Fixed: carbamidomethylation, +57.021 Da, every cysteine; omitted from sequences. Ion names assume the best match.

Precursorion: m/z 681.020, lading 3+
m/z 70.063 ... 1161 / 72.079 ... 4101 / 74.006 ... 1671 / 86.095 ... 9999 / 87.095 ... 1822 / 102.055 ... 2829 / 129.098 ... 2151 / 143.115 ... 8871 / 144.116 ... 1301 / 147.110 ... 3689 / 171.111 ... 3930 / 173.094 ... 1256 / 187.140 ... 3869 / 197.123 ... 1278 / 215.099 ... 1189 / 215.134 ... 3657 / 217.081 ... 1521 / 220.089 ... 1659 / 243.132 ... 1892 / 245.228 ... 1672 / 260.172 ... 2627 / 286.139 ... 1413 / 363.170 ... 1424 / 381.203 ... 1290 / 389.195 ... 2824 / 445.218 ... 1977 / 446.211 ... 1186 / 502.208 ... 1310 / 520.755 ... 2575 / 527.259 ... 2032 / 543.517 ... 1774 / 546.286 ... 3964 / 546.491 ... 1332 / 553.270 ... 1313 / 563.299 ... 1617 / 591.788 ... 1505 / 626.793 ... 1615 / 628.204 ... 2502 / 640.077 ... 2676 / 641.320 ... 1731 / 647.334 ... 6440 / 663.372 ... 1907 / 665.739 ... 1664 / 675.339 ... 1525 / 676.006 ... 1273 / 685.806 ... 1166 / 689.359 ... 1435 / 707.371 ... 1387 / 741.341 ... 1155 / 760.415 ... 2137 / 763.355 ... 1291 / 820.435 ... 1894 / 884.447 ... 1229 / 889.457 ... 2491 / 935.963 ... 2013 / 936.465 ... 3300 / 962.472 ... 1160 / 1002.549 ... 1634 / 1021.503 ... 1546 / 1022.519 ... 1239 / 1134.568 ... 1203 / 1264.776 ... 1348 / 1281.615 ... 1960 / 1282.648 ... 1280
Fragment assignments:
546.286 y5
647.334 y6 +T
760.415 y7 +L
889.457 y8 +E
1002.549 y9 +L
935.963 y17 2+
171.111 b2 +AV
286.139 b3 +D
1281.615 b12
641.320 b12 2+
1021.503 b10-H2O
1134.568 b11-H2O
143.115 a2
675.339 precursor-NH3 3+
72.079 imm. V
86.095 imm. L/I
102.055 imm. E
936.465 y17 2+ iso1
Match: AVDVSDHTITLELTGDLNK
Certainty: fairly confident
Monoisotopic mass: 2040.0375 Da
Bond coverage: 7 of 18
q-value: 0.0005
Source protein: ACT domain-containing protein (L484_011796, W9S3U2)
Protein positions: 450-468
Observed mass: 2040.038 Da
Residues whose order the peaks leave open: A1-V2, V4-T10, G15-K19

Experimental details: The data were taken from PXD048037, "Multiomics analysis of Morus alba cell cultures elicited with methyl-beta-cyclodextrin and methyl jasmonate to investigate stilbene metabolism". Sample origin: Morus alba. Recorded for this sample: material: suspension culture cells; extract: total protein, phenol extraction, tryptic digest. Proteins were digested with trypsin. Recorded with CID fragmentation (instrument: 6550 iFunnel Q-TOF LC/MS).